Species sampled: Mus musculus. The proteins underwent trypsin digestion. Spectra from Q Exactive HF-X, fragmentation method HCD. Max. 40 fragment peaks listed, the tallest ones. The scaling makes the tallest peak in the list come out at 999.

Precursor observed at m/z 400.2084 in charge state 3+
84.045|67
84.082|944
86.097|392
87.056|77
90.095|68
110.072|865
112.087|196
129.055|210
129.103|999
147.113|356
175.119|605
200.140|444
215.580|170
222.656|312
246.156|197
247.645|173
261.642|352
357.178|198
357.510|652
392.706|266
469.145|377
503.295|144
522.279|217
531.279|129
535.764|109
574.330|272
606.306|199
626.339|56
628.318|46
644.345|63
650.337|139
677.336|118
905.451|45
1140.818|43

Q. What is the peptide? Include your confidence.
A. HRVEAGMDRK
ID confidence: 0.99
Competing matches: none close

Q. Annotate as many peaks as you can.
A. 84.045 (imm E-H2O), 84.082 (imm K-NH3), 110.072 (imm H), 112.087 (imm R-NH3), 129.103 (y1-H2O+), 147.113 (y1+), 261.642 (b4++), 357.178 (internal VEAG), 522.279 (b4+), 531.279 (y9++), 606.306 (y5+), 650.337 (b6+), 677.336 (y6+), 905.451 (y8+)

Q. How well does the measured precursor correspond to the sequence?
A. By calculation the m/z is 400.2085, which means an error of -0.3 ppm.